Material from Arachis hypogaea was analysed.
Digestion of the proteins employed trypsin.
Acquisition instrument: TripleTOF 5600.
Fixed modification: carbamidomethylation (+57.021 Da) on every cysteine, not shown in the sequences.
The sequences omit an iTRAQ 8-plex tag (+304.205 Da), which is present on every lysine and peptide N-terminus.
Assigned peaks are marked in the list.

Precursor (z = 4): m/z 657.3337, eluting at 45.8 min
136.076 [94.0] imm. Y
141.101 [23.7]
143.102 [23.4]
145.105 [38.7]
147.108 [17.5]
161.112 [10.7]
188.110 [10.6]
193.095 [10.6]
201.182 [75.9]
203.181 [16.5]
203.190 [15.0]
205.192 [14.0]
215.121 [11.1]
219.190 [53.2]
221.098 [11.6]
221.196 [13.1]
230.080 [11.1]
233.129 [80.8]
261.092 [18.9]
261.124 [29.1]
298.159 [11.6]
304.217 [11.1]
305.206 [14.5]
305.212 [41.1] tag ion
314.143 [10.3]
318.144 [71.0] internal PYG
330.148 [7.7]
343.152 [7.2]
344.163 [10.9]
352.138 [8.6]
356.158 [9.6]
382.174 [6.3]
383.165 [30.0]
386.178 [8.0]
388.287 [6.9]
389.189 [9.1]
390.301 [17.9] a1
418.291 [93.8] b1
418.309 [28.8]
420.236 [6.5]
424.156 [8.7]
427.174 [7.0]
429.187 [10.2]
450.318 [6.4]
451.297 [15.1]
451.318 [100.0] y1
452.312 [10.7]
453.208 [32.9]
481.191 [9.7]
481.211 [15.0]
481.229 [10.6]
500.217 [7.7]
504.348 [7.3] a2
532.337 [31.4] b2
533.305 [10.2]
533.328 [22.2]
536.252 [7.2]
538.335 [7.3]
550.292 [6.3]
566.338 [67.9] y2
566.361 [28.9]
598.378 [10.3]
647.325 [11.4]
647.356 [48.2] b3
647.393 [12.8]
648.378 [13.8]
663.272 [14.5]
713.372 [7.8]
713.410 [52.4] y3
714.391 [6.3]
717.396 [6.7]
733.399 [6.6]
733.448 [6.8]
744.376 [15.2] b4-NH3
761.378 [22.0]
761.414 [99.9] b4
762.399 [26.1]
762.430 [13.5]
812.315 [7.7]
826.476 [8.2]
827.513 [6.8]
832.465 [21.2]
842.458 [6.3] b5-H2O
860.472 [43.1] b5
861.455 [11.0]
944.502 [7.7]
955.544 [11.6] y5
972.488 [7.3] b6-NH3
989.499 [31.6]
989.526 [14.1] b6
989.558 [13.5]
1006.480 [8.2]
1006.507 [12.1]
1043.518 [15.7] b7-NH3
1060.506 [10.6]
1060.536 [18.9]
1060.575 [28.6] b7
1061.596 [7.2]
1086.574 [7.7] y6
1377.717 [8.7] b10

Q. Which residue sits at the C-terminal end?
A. K, lysine.

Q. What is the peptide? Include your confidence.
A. INDNVEAPYGYMELFDK [0.99]

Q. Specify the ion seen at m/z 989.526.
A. At m/z 989.526: b6, corresponding to the first 6 residues (INDNVE), charge 1+.

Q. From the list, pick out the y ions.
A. y1, y2, y3, y5 and y6.